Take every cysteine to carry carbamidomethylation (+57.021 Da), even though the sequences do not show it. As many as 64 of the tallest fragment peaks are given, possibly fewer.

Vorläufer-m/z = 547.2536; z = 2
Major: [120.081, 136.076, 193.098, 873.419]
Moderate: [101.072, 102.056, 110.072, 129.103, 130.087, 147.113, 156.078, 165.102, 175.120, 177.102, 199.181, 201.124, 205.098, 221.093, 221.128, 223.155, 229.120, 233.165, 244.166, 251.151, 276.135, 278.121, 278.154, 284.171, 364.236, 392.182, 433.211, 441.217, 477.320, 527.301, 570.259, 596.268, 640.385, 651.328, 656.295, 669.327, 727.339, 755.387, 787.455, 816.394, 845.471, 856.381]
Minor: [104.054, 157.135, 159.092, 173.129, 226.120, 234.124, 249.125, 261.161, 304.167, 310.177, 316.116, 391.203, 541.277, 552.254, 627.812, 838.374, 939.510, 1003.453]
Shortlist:
1) GYGFVEYMK 0.99
Mods: none | Calculated mass: 1092.4950 Da | Matched intensity: 65% | Bond coverage: 7 of 8 | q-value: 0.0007 | Neutral mass: 1092.493 Da
Marked peaks:
imm(E)	102.056
imm(M)	104.054
imm(F)	120.081
y1-H2O	129.103
y1-NH3	130.087
imm(Y)	136.076
y1	147.113
internal GF-CO	177.102
a2	193.098
internal VE-CO	201.124
internal GF	205.098
b2	221.093
internal VE	229.120
y2	278.154
internal GFV	304.167
internal VEY	392.182
internal GFVE	433.211
y3	441.217
y4-H2O	552.254
y4	570.259
y5	669.327
y6	816.394
y7	873.419

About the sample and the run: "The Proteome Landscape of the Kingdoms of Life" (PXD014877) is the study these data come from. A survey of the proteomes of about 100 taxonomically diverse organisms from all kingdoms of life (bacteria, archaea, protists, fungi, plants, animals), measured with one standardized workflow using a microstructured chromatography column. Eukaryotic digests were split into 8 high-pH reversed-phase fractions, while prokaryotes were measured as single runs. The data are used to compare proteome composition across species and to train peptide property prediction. Sample conditions: organism: Gallus gallus; fraction: high-pH fraction 7. Enzymatic digestion was performed using trypsin. Mass spectrometer: Q Exactive. Fragmentation method: HCD.